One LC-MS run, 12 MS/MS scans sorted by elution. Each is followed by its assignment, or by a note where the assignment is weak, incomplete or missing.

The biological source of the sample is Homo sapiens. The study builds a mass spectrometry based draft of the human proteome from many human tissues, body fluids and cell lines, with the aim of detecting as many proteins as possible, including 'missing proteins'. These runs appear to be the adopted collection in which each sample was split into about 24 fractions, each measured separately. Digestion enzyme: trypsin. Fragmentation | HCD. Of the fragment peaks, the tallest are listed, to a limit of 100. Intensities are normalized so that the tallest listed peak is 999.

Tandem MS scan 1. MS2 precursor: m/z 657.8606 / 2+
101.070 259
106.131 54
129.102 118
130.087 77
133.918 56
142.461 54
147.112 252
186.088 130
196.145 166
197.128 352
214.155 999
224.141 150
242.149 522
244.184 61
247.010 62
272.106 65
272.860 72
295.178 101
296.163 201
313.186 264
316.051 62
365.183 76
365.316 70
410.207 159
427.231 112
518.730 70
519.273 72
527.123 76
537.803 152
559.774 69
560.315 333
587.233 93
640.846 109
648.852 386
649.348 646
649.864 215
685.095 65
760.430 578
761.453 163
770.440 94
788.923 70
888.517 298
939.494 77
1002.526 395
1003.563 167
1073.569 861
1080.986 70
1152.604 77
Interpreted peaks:
ion	m/z
y1 +K	147.112
y5	560.315
y7 +TV	760.430
y9 +NQ	1002.526
y10 +A	1073.569
b2 +QL	242.149
b3 +A	313.186
b4 +N	427.231
y1-H2O	129.102
y1-NH3	130.087
b2-H2O	224.141
b3-H2O	295.178
b3-NH3	296.163
b4-NH3	410.207
a1	101.070
a2	214.155
precursor-H2O^2	648.852
precursor-NH3^2	649.348
internal AN	186.088
Best candidate: QLANQTVGRAEK (99%)
Intensity explained: 68%

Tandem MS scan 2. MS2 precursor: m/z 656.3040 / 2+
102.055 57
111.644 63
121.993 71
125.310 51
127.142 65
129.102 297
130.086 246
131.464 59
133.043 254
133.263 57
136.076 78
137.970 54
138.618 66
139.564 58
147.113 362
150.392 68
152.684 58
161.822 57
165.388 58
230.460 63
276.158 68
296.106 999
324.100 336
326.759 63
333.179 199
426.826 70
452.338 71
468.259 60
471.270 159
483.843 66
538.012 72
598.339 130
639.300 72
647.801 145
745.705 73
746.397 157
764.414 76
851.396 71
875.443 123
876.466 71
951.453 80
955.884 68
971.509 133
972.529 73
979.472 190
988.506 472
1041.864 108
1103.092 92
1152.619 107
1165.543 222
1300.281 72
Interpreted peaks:
ion	m/z
y1 +K	147.113
y2 +E	276.158
y3 +G	333.179
y8	988.506
b2 +C(cam)Y	324.100
y1-H2O	129.102
y1-NH3	130.086
a1	133.043
a2	296.106
precursor-NH3^2	647.801
imm. E	102.055
imm. Y	136.076
Best candidate: C(cam)YLEREQGEK (90%)
Intensity explained: 51%

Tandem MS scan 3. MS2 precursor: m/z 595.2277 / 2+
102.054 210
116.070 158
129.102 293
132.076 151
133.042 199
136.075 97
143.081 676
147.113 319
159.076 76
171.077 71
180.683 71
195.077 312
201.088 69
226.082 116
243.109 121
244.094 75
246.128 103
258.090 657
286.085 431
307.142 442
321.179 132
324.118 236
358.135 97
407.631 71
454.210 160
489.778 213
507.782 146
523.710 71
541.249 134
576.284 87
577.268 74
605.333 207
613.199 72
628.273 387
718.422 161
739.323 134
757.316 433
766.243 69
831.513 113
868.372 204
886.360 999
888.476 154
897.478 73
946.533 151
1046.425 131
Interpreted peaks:
ion	m/z
y1 +K	147.113
y2 +C(cam)	307.142
y3 +F	454.210
y4 +S	541.249
y5 +S	628.273
y6 +E	757.316
y7 +E	886.360
y1-H2O	129.102
b2-H2O	286.085
a1	116.070
imm. E	102.054
imm. C(cam)	133.042
Best candidate: (ac)-TC(cam)EESSFC(cam)K (99%)
Intensity explained: 45%

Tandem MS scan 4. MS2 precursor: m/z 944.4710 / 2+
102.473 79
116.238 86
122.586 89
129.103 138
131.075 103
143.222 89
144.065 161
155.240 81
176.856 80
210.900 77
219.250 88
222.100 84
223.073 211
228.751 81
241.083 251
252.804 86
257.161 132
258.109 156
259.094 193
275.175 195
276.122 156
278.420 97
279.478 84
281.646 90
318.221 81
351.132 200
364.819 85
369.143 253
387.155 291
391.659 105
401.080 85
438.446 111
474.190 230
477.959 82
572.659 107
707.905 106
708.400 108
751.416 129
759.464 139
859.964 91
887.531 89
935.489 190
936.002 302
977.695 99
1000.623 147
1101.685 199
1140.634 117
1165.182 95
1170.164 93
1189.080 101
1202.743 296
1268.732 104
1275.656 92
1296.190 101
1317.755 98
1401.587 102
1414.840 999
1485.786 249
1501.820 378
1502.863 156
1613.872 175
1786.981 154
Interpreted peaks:
ion	m/z
y2 +QK	275.175
y6	759.464
y7 +Q	887.531
y12^2	707.905
y13 +S	1501.820
y13^2	751.416
b2 +(ac)-ES	259.094
b3 +Q	387.155
b4 +S	474.190
y1-H2O	129.103
b2-H2O	241.083
b3-H2O	369.143
a1	144.065
precursor-H2O^2	935.489
y12^2 13C	708.400
Best candidate: (ac)-ESQSPDTTIQRTVQQK (90%)
Intensity explained: 30%

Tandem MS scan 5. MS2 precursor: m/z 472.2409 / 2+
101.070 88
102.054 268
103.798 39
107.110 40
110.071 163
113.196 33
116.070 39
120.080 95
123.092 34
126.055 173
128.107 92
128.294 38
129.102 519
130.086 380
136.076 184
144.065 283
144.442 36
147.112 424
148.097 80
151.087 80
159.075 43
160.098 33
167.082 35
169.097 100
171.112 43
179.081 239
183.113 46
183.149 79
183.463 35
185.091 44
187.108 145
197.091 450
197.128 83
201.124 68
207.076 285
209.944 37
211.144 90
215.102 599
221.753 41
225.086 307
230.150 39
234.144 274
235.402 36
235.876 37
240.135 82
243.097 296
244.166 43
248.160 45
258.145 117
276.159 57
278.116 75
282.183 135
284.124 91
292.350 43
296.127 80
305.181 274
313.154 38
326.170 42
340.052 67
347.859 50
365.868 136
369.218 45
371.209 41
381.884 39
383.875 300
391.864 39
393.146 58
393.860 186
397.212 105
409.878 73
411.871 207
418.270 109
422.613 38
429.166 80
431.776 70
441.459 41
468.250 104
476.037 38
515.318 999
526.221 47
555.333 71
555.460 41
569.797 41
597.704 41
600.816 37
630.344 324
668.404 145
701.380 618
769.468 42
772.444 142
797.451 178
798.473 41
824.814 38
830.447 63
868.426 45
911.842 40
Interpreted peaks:
ion	m/z
y1 +K	147.112
y2 +S	234.144
y3 +A	305.181
y4 +L	418.270
y5 +P	515.318
y6 +D	630.344
y7 +A	701.380
b2 +(ac)-EA	243.097
y1-H2O	129.102
y1-NH3	130.086
y4-NH3^2	201.124
b2-H2O	225.086
b3-H2O	296.127
a1	144.065
a2	215.102
internal AS	159.075
internal PL-CO	183.149
internal PL	211.144
internal PLA	282.183
internal ADP	284.124
internal DPL	326.170
imm. E	102.054
Best candidate: (ac)-EAADPLASK (99%)
Intensity explained: 51%

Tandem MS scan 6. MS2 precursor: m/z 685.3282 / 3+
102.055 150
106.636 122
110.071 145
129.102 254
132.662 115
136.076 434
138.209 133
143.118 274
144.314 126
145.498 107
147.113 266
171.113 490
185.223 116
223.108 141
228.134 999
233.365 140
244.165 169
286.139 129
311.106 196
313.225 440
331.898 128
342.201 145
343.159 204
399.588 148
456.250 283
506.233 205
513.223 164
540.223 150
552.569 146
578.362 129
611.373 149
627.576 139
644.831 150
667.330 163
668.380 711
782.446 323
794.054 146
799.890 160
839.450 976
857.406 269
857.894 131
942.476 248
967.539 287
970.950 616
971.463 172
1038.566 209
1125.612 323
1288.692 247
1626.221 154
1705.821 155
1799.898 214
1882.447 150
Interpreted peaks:
ion	m/z
y1 +K	147.113
y6	611.373
y7 +G	668.380
y9 +GN	839.450
y13^2	644.831
y19^2	970.950
b2 +LG	171.113
b3 +G	228.134
b5 +LD	456.250
y1-H2O	129.102
a2	143.118
internal GLD	286.139
internal YM(ox)	311.106
internal GGLD	343.159
imm. Y	136.076
Best candidate: LGGLDYM(ox)YSAQGNGGGPPRK (90%)
Intensity explained: 48%

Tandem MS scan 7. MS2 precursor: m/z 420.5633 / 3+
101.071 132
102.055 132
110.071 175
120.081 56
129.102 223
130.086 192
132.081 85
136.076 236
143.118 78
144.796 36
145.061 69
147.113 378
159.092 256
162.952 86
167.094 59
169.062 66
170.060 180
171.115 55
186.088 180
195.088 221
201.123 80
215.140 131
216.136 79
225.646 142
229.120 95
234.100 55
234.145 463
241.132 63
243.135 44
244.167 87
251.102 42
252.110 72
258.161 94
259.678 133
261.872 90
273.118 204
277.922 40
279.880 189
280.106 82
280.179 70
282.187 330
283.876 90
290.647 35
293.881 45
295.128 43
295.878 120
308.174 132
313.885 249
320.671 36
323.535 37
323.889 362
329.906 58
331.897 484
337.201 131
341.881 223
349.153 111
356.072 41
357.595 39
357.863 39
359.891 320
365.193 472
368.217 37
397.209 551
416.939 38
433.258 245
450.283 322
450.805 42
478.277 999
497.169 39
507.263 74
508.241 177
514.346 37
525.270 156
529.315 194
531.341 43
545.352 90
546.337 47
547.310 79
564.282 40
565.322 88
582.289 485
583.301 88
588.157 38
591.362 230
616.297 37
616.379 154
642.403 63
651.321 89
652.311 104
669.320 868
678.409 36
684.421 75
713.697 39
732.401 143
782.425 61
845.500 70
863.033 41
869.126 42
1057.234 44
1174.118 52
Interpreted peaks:
ion	m/z
y1 +K	147.113
y2 +S	234.145
y3 +Y	397.209
y4 +Q	525.270
y5 +G	582.289
y6 +S	669.320
b2 +LG	171.115
b3 +H	308.174
b4 +G	365.193
b5 +L	478.277
b6 +L	591.362
y1-H2O	129.102
y1-NH3	130.086
y2-H2O	216.136
y4-NH3	508.241
y5-H2O	564.282
a2	143.118
a3	280.179
a4	337.201
a5	450.283
internal SG	145.061
internal GH-CO	167.094
internal GQ	186.088
internal GH	195.088
internal LS	201.123
internal YS	251.102
internal GHG	252.110
internal SGQ	273.118
internal GQY	349.153
imm. Q	101.071
imm. H	110.071
imm. Y	136.076
Best candidate: LGHGLLSGQYSK (99%)
Intensity explained: 53%

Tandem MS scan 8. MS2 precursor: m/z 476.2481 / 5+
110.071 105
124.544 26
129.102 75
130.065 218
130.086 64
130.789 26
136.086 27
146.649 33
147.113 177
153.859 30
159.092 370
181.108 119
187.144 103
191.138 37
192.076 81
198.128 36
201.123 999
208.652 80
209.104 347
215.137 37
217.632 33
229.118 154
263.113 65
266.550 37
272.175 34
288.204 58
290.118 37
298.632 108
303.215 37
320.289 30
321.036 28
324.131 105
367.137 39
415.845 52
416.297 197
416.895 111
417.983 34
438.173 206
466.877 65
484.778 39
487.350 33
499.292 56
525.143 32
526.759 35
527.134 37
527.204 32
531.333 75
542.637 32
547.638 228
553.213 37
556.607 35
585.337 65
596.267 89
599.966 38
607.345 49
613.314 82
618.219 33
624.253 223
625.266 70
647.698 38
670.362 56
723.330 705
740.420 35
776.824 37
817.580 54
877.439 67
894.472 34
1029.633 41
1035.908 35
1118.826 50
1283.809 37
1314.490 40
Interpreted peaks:
ion	m/z
y1 +K	147.113
y2 +R	303.215
y3 +L	416.297
y3^2	208.652
y4 +D	531.333
y14^3	547.638
y15^3 +L	585.337
b2 +AH	209.104
b3 +D	324.131
b4 +N	438.173
b5 +W	624.253
y1-H2O	129.102
y1-NH3	130.086
a2	181.108
internal HDN	367.137
internal HDNW	553.213
imm. H	110.071
imm. W	159.092
Best candidate: AHDNWLAARNAERNLNDLRK (90%)
Intensity explained: 37%

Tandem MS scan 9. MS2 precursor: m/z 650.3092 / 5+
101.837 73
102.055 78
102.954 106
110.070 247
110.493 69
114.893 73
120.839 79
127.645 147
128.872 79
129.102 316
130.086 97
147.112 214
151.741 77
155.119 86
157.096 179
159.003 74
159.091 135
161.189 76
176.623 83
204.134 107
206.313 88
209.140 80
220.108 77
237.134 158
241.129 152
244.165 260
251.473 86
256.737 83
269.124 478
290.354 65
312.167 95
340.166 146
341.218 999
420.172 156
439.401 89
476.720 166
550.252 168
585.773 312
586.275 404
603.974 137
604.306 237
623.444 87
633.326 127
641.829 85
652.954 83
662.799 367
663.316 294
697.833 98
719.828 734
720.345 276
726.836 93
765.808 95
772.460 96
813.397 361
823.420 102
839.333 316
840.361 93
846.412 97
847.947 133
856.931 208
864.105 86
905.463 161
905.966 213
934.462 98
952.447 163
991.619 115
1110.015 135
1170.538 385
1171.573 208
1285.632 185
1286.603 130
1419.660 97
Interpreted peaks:
ion	m/z
y1 +K	147.112
y2 +P	244.165
y3 +P	341.218
y14^2	813.397
y15^2 +S	856.931
y16^3 +P	603.974
b7	839.333
b7^2	420.172
b8^2 +I	476.720
b9^2 +F	550.252
b10 +A	1170.538
b10^2	585.773
b12^2 +PG	662.799
b13^2 +N	719.828
y1-H2O	129.102
y1-NH3	130.086
internal PGN	269.124
imm. H	110.070
imm. W	159.091
b10^2 13C	586.275
y16^3 13C	604.306
Best candidate: NNDSRDHIFAPGNPSSDLDHTWTNSKPPK (90%)
Intensity explained: 53%

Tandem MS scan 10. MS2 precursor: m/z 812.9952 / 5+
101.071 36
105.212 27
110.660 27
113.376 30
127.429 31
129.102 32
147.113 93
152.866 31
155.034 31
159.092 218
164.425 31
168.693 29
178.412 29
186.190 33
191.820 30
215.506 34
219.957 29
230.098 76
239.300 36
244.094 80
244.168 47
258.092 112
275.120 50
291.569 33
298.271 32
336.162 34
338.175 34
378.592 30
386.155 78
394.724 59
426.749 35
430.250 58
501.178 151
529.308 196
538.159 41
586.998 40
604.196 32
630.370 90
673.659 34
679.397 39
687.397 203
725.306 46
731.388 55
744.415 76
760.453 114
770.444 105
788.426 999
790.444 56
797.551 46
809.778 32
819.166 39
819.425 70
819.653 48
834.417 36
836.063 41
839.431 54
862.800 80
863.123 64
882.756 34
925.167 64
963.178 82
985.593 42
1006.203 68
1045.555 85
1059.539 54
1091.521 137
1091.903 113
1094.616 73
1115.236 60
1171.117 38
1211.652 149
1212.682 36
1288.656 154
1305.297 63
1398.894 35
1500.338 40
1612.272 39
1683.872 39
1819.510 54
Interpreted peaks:
ion	m/z
y1 +K	147.113
y7	770.444
y11	1211.652
y18^2	1045.555
y28^3	1091.521
b5	529.308
b8 +TGT	788.426
b8^2	394.724
b35^3	1305.297
y1-H2O	129.102
internal PC(cam)QD	501.178
imm. Q	101.071
imm. W	159.092
Best candidate: RATTVTGTPC(cam)QDWAAQEPHRHSIFTPETNPRAGLEK isolated at M+1 (25%); RATTVTGTPC(cam)QDWAAQ(deam)EPHRHSIFTPETNPRAGLEK (20%); RATTVTGTPC(cam)Q(deam)DWAAQEPHRHSIFTPETNPRAGLEK (20%)

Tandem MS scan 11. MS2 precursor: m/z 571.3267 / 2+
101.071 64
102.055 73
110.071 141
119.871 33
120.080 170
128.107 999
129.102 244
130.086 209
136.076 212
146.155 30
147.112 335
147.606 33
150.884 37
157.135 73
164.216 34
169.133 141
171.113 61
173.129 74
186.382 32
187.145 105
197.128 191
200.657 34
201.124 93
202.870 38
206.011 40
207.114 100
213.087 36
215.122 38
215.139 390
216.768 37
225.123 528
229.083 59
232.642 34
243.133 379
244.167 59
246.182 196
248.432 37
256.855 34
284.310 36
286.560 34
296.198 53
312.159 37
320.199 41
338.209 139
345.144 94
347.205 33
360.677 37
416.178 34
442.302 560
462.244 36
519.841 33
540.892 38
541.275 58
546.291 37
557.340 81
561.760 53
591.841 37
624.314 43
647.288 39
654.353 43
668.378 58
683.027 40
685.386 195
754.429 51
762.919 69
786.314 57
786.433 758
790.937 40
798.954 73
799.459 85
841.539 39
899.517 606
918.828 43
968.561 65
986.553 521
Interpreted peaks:
ion	m/z
y1 +K	147.112
y2 +V	246.182
y4 +PV	442.302
y6 +QD	685.386
y7 +T	786.433
y8 +L	899.517
y9 +S	986.553
b2 +(ac)-LS	243.133
y1-H2O	129.102
y1-NH3	130.086
b2-H2O	225.123
b3-H2O	338.209
a1	128.107
a2	215.139
internal PV-CO	169.133
internal SL-CO	173.129
internal PV	197.128
internal SL	201.124
internal DP	213.087
internal PVV	296.198
imm. Q	101.071
Best candidate: (ac)-LSLTQDPVVK (99%)
Intensity explained: 69%

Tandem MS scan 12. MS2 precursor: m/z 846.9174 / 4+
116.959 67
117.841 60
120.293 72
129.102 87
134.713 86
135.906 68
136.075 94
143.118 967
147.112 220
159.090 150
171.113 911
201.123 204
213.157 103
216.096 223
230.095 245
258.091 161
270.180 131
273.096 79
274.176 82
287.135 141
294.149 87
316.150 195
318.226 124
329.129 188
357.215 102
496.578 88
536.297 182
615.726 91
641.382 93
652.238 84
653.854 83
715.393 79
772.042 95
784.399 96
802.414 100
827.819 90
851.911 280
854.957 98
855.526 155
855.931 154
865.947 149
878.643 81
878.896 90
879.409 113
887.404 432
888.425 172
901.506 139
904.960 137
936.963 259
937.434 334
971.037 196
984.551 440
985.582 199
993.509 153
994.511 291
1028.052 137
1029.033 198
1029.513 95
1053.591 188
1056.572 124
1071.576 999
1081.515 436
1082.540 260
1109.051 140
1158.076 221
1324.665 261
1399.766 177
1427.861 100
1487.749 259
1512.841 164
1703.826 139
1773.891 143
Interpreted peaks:
ion	m/z
y1 +K	147.112
y2 +M(ox)	294.149
y9	1081.515
y15^2	887.404
y20^3	772.042
b2 +AV	171.113
b3 +V	270.180
b4 +S	357.215
b6 +QR	641.382
b9 +LTE	984.551
b10 +S	1071.576
b10^2	536.297
y1-H2O	129.102
y15-NH3^2	878.896
a2	143.118
internal ASQ	287.135
internal PC(cam)A	329.129
imm. Y	136.075
imm. W	159.090
Best candidate: AVVSQRLTESPC(cam)ALVASQYGWSGNMERIM(ox)K (75%); AVVSQRLTESPC(cam)ALVASQYGWSGNM(ox)ERIMK (15%)
Same sequence; the site is what is uncertain.